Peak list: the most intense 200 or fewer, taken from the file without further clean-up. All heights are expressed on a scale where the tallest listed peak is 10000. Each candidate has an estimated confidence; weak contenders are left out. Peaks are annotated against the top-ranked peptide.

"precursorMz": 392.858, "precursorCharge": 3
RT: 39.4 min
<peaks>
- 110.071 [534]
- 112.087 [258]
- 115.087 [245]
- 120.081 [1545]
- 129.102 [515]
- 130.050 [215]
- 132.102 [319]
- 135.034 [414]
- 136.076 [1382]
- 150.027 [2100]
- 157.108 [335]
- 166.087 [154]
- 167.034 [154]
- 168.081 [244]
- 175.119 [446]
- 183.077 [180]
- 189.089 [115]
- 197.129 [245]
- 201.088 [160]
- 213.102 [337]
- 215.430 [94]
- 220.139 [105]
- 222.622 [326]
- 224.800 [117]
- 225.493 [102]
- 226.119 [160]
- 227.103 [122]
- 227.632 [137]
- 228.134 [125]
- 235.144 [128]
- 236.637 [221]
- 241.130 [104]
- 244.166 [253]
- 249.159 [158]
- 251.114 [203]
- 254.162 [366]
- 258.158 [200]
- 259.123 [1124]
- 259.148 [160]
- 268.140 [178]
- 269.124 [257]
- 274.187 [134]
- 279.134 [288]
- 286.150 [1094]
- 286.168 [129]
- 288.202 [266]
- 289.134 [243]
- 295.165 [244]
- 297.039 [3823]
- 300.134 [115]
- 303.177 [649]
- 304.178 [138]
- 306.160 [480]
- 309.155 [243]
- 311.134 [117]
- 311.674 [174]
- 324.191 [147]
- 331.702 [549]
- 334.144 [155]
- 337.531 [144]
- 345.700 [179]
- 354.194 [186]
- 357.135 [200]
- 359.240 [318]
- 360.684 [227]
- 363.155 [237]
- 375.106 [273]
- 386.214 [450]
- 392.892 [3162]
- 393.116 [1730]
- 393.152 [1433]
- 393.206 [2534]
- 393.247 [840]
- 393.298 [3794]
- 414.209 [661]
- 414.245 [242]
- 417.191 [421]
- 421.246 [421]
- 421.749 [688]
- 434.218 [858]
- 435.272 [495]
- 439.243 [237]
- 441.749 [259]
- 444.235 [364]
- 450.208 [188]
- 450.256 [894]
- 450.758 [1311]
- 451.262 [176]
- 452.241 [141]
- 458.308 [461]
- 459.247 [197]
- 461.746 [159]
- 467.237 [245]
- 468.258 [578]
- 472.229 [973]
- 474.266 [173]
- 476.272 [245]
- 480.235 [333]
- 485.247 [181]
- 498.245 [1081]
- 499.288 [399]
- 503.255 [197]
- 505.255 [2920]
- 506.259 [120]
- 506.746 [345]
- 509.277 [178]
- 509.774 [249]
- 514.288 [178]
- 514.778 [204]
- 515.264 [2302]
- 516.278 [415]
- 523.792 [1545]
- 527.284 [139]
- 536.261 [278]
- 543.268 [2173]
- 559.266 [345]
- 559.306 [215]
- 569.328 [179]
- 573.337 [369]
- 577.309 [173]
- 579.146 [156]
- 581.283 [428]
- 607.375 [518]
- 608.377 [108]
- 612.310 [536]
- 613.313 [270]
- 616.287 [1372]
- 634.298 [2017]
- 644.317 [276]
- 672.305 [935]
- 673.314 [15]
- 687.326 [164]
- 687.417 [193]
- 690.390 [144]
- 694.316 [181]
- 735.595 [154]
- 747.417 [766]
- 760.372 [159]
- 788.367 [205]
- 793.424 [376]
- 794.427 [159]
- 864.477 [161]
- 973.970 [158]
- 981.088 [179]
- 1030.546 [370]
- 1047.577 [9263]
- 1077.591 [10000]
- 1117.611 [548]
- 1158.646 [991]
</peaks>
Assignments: 306.16 y2, 434.22 y3, 505.26 y4, 634.30 y5, 286.15 b2, 472.23 b3, 543.27 b4, 672.31 b5, 289.13 y2-17, 417.19 y3-17, 616.29 y5-18, 687.33 y6-18, 268.14 b2-18, 269.12 b2-17, 258.16 a2, 444.24 a3, 644.32 a5, 112.09 immonium R-17, 506.26 y4 M+1, 673.31 b5 M+1
Match: REWAEAQRM
Posterior probability: 99%
Could also be: none
Chemical formula: C49H77N17O15S
Calculated monoisotopic mass: 1175.5506 Da
Backbone bonds with an ion: 6 of 8
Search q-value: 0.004
From protein: Laminin subunit alpha-3 (LAMA3, Q16787)
Protein's organism: Homo sapiens
Order not fixed by the main ion series: R1-E2, R8-M9

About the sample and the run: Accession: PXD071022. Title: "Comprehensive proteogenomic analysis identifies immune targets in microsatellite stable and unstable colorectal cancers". Material from Homo sapiens was analysed. Sample details: material: primary tumor tissue (large intestine); clinical group: colorectal adenocarcinoma; extract: HLA class I peptides (W6/32 immunoprecipitation). Enzyme: none (no digestion step). MS instrument: Orbitrap Ascend.